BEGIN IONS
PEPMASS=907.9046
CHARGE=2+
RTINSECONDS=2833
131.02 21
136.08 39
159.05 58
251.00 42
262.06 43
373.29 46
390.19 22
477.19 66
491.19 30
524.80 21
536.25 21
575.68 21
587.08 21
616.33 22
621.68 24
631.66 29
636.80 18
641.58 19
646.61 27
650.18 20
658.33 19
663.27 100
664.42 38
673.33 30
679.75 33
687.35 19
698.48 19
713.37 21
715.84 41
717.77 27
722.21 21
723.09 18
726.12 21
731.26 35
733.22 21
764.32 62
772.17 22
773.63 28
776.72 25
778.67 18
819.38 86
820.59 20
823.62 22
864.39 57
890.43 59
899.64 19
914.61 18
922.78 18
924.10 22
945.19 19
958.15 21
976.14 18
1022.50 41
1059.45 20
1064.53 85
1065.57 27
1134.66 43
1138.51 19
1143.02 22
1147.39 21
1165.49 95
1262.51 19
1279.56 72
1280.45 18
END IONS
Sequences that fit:
#1 SAVDYNTC(pam)AGVWSQDK: 0.75
What each peak is:
y5 663.27
y10 1165.49
y7 819.38
y9 1064.53
y11 1279.56
y4 477.19
y8 890.43
y15^2+ 864.39
b4 373.29
y2 262.06
immonium Y 136.08
y5 isotope 664.42
y9 isotope 1065.57
y3 390.19
a2 131.02
b5 536.25
b7-H2O 733.22
b6 650.18
y11-NH3 1262.51
y11 isotope 1280.45

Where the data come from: Biological source: Homo sapiens. Sample conditions: strain: HEK293T; material: cells; treatment: biotin; extract: streptavidin pull-down of biotinylated proteins. enzyme=trypsin. The peptide ions were fragmented by HCD; the mass spectrometer was Orbitrap Fusion. Fragment m/z values are accurate only to about 0.5.